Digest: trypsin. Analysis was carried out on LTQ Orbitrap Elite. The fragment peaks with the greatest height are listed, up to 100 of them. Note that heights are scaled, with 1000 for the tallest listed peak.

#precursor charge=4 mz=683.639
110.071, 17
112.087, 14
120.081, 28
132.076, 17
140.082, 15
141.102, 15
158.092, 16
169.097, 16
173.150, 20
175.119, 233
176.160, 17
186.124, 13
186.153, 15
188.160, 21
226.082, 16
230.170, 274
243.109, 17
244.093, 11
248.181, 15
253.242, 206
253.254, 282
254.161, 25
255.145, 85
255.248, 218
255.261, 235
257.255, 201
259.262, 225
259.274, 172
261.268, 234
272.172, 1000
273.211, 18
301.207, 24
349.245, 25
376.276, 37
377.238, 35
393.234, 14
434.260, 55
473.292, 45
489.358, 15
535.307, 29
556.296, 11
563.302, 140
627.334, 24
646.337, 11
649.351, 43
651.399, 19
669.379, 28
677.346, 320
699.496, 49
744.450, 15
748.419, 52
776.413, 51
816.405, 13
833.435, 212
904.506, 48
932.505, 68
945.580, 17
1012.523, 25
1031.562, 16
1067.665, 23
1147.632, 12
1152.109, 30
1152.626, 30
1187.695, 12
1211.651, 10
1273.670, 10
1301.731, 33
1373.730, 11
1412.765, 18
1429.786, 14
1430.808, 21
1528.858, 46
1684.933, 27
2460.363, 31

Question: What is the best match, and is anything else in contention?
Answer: (tmt)-FGENVGVVQNEIK(tmt)DK(tmt)DPR
Match probability: 99%
Alternative assignments: none

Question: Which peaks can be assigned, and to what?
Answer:
immonium R-NH3	112.09
immonium F	120.08
y1-NH3	158.09
y1	175.12
int EN-H2O	226.08
intact tag	230.17
int QN	243.11
int EN	244.09
y2-H2O	254.16
y2-NH3	255.15
y2	272.17
a1	349.25
b1	377.24
b2	434.26
int K(tmt)D	473.29
a3	535.31
b3	563.30
a4	649.35
b4	677.35
y4	744.45
a5	748.42
b5	776.41
b6-NH3	816.41
b6	833.44
a7	904.51
b7	932.51
int K(tmt)DK(tmt)D	945.58
b8	1031.56
b10	1273.67
b16	2460.36

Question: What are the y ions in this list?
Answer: y1, y2 and y4.